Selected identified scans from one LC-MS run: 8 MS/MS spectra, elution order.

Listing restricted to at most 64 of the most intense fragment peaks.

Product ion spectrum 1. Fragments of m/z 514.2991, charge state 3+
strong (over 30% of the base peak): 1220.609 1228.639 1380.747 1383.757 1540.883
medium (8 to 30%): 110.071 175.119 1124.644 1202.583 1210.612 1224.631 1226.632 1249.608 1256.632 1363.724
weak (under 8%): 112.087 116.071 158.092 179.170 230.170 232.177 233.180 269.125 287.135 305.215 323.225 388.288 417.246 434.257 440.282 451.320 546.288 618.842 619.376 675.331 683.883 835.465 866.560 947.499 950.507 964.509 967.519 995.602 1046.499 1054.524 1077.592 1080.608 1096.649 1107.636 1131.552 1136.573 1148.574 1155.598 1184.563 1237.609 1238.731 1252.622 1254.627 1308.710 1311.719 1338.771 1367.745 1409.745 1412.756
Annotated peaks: y(1) +R at 175.119 | y(3) +LE at 417.246 | y(4) +E at 546.288 | y(5) +E at 675.331 | y(6) +K[+304.2071] at 1107.636 | b(1) +[+304.2071]-E at 434.257 | b(2) +K[+304.2071] at 866.560 | b(3) +E at 995.602 | b(4) +E at 1124.644 | b(6) 2+ +LE at 683.883 | y(1)-NH3 at 158.092 | y(2)-NH3 at 287.135 | a(4) at 1096.649 | p at 1540.883 | immonium R-NH3 at 112.087 | tag ion at 305.215
Peptide candidates:
- [+304.2071]-EK[+304.2071]EELER	90%
Backbone bonds with an ion: 5 of 6
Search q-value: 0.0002
Order not shown by the fragments: L5-E6

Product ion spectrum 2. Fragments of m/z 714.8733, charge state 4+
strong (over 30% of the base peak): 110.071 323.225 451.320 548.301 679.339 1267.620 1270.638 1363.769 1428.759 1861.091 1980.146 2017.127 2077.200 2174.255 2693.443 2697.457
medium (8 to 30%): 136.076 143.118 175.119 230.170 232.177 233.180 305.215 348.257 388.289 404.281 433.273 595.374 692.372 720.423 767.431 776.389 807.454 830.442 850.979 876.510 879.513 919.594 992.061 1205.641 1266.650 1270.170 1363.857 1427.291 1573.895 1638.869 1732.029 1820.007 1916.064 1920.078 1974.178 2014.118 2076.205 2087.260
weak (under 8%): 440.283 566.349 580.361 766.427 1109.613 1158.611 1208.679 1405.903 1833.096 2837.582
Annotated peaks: y(1) +K[+304.2071] at 451.320 | y(3) +GS at 595.374 | y(5) +PD at 807.454 | b(1) +[+304.2071]-V at 404.281 | b(4) +TNT at 720.423 | b(6) +VG at 876.510 | tag ion at 305.215
Peptide candidates:
- [+304.2071]-VTNTVGIEQTGETEATNPDGSK[+304.2071]	90%
Backbone bonds with an ion: 6 of 21
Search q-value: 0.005
Order not shown by the fragments: T2-T4, V5-G6, I7-N17, P18-D19, G20-S21

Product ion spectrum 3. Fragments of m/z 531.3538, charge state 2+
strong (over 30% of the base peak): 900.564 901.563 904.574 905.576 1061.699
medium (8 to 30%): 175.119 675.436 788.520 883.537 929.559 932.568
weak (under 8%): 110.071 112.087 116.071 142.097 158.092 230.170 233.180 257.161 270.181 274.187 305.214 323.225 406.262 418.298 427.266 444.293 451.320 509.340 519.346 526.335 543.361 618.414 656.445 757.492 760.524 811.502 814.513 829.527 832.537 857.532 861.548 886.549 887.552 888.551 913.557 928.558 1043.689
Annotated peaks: y(1) +R at 175.119 | y(2) +V at 274.187 | y(4) +GL at 444.293 | y(5) +V at 543.361 | y(6) +L at 656.445 | b(1) +[+304.2071]-T at 406.262 | b(2) +L at 519.346 | b(3) +V at 618.414 | b(4) +G at 675.436 | b(5) +L at 788.520 | y(1)-NH3 at 158.092 | y(2)-NH3 at 257.161 | y(4)-NH3 at 427.266 | y(5)-NH3 at 526.335 | a(5) at 760.524 | p at 1061.699 | immonium R-NH3 at 112.087 | tag ion at 305.214
Peptide candidates:
- [+304.2071]-TLVGLVR	99%
Backbone bonds with an ion: 6 of 6
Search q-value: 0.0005
Order not shown by the fragments: none

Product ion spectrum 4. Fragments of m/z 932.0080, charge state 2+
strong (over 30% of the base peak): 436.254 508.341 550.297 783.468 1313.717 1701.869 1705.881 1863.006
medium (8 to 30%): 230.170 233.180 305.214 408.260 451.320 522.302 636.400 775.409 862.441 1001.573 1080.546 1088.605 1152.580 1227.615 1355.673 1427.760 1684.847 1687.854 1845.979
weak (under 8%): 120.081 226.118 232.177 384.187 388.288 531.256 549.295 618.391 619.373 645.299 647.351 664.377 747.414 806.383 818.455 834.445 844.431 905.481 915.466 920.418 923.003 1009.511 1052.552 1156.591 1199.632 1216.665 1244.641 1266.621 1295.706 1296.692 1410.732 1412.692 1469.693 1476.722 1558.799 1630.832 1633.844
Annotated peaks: y(1) +K[+304.2071] at 451.320 | y(2) +G at 508.341 | y(3) +Q at 636.400 | y(4) +F at 783.468 | y(6) +AF at 1001.573 | y(7) +S at 1088.605 | y(8) +Q at 1216.665 | y(9) +P at 1313.717 | y(10) +N at 1427.760 | b(1) +[+304.2071]-M at 436.254 | b(2) +N at 550.297 | b(3) +P at 647.351 | b(4) +Q at 775.409 | b(5) +S at 862.441 | b(7) +AF at 1080.546 | b(8) +F at 1227.615 | b(9) +Q at 1355.673 | b(10) +G at 1412.692 | y(3)-H2O at 618.391 | y(3)-NH3 at 619.373 | y(8)-NH3 at 1199.632 | y(9)-H2O at 1295.706 | y(9)-NH3 at 1296.692 | y(10)-NH3 at 1410.732 | b(5)-H2O at 844.431 | b(6)-H2O at 915.466 | a(1) at 408.260 | a(2) at 522.302 | a(4) at 747.414 | a(5) at 834.445 | a(7) at 1052.552 | p-H2O 2+ at 923.003 | p at 1863.006 | internal PQ at 226.118 | internal PQSA at 384.187 | internal PQSAF at 531.256 | immonium F at 120.081 | tag ion at 305.214
Peptide candidates:
- [+304.2071]-MNPQSAFFQGK[+304.2071]	99%
Backbone bonds with an ion: 9 of 10
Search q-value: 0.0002
Order not shown by the fragments: A6-F7

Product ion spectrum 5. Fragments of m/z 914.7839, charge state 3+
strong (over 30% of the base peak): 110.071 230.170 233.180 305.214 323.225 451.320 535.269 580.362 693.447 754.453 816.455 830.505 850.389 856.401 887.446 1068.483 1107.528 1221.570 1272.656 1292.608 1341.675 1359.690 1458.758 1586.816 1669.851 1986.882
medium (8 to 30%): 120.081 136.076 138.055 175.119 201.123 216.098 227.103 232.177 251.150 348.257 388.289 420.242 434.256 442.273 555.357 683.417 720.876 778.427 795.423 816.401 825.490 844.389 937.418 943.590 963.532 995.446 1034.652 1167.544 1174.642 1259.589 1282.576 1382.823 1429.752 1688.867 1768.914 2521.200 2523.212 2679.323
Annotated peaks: y(1) +K[+304.2071] at 451.320 | y(2) +E at 580.362 | y(3) +L at 693.447 | y(4) +H at 830.505 | y(5) +L at 943.590 | b(1) +[+304.2071]-D at 420.242 | b(2) +D at 535.269 | b(4) +WE at 850.389 | b(5) +S at 937.418 | b(7) +GL at 1107.528 | b(8) +N at 1221.570 | b(9) +A at 1292.608 | immonium H at 110.071 | tag ion at 305.214
Peptide candidates:
- [+304.2071]-DDWESGLNAM[+15.9949]EC[+57.0215]ALHLEK[+304.2071]	99%
Backbone bonds with an ion: 12 of 17
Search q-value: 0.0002
Order not shown by the fragments: W3-E4, G6-L7, M10-A13

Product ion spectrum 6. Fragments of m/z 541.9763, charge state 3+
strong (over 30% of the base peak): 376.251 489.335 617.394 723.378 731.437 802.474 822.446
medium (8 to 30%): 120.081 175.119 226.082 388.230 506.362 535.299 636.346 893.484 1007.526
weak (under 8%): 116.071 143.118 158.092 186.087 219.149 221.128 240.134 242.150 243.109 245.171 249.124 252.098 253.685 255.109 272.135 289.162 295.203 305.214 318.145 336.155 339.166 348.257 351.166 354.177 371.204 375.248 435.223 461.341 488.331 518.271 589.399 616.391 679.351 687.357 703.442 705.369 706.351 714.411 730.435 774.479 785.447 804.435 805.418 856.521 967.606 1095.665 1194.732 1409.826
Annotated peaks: y(1) +R at 175.119 | y(2) +N at 289.162 | y(3) +V at 388.230 | y(4) +F at 535.299 | y(5) +T at 636.346 | y(6) +S at 723.378 | y(7) +V at 822.446 | y(8) +A at 893.484 | y(9) +N at 1007.526 | b(1) +[+304.2071]-A at 376.251 | b(2) +L at 489.335 | b(3) +Q at 617.394 | b(4) +N at 731.437 | b(5) +A at 802.474 | y(1)-NH3 at 158.092 | y(2)-NH3 at 272.135 | y(3)-NH3 at 371.204 | y(4)-NH3 at 518.271 | y(6)-H2O at 705.369 | y(6)-NH3 at 706.351 | y(7)-H2O at 804.435 | y(7)-NH3 at 805.418 | b(4)-NH3 at 714.411 | b(5)-NH3 at 785.447 | a(1) at 348.257 | a(2) at 461.341 | a(3) at 589.399 | a(4) at 703.442 | a(5) at 774.479 | internal NA at 186.087 | internal TF-CO at 221.128 | internal LQ at 242.150 | internal QN at 243.109 | internal TF at 249.124 | internal STF-H2O at 318.145 | internal STF at 336.155 | internal VSTF at 435.223 | immonium F at 120.081 | tag ion at 305.214
Peptide candidates:
- [+304.2071]-ALQNAVSTFVNR	99%
Backbone bonds with an ion: 11 of 11
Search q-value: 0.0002
Order not shown by the fragments: none

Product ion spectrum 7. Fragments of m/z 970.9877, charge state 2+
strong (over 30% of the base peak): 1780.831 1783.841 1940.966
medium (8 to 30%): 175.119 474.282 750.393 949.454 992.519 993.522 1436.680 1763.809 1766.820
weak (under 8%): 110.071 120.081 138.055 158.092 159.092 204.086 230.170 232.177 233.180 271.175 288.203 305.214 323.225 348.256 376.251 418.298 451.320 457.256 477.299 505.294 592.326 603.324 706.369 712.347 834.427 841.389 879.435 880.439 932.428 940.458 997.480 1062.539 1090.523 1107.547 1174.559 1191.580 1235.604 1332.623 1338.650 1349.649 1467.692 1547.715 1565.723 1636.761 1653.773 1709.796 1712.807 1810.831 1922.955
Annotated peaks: y(1) +R at 175.119 | y(2) +L at 288.203 | y(3) +W at 474.282 | y(4) +E at 603.324 | y(5) +F at 750.393 | y(6) +E at 879.435 | y(7) +L at 992.519 | y(8) +D at 1107.547 | y(9) +Q at 1235.604 | y(10) +N at 1349.649 | y(11) +S at 1436.680 | y(12) +E at 1565.723 | b(1) +[+304.2071]-A at 376.251 | b(2) +E at 505.294 | b(3) +S at 592.326 | b(4) +N at 706.369 | b(5) +Q at 834.427 | b(6) +D at 949.454 | b(7) +L at 1062.539 | b(8) +E at 1191.580 | b(9) +F at 1338.650 | b(10) +E at 1467.692 | b(11) +W at 1653.773 | y(1)-NH3 at 158.092 | y(2)-NH3 at 271.175 | y(3)-NH3 at 457.256 | y(8)-NH3 at 1090.523 | y(10)-NH3 at 1332.623 | y(12)-H2O at 1547.715 | b(6)-NH3 at 932.428 | b(8)-NH3 at 1174.559 | a(1) at 348.256 | a(2) at 477.299 | p at 1940.966 | immonium F at 120.081 | immonium W at 159.092 | tag ion at 305.214 | y(6) iso1 at 880.439
Peptide candidates:
- [+304.2071]-AESNQDLEFEWLR	99%
Backbone bonds with an ion: 12 of 12
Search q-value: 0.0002
Order not shown by the fragments: none

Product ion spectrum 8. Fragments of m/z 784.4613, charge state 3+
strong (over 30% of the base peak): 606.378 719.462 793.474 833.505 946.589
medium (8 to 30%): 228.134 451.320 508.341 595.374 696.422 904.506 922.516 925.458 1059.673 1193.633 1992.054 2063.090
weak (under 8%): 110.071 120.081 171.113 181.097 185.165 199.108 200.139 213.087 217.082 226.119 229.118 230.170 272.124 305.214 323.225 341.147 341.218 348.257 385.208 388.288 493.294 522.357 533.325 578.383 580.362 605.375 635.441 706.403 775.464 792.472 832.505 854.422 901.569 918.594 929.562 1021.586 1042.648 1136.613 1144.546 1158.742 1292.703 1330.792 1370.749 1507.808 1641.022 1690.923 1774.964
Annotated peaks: y(1) +K[+304.2071] at 451.320 | y(2) +G at 508.341 | y(3) +S at 595.374 | y(4) +T at 696.422 | y(5) +P at 793.474 | y(6) +E at 922.516 | y(7) +V at 1021.586 | y(8) +D at 1136.613 | y(9) +G at 1193.633 | y(10) +V at 1292.703 | b(2) +[+304.2071]-ST at 493.294 | b(3) +I at 606.378 | b(4) +I at 719.462 | b(5) +N at 833.505 | b(6) +I at 946.589 | b(7) +L at 1059.673 | b(8) +V at 1158.742 | b(10) +GD at 1330.792 | y(5)-H2O at 775.464 | y(6)-H2O at 904.506 | b(6)-NH3 at 929.562 | b(7)-NH3 at 1042.648 | a(3) at 578.383 | a(6) at 918.594 | internal PT-CO at 171.113 | internal PT-H2O at 181.097 | internal PT at 199.108 | internal IN-CO at 200.139 | internal IN at 228.134 | internal VE at 229.118 | internal VGD at 272.124 | internal IIN at 341.218 | internal LVGD at 385.208 | tag ion at 305.214
Peptide candidates:
- [+304.2071]-STIINILVGDVEPTSGK[+304.2071]	99%
Backbone bonds with an ion: 15 of 16
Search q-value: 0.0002
Order not shown by the fragments: S1-T2

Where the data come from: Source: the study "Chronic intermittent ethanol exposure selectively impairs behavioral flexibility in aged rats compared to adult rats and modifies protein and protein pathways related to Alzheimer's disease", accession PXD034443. Sample species: Rattus norvegicus. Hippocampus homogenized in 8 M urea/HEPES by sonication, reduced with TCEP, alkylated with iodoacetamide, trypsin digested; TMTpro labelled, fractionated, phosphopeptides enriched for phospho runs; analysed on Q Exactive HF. Sample details: material: hippocampus; time: aged (70 weeks old at start); tmt mix: ethanol gavage and water gavage rats; fraction: 16. Digested with trypsin. Acquisition was done on Q Exactive HF.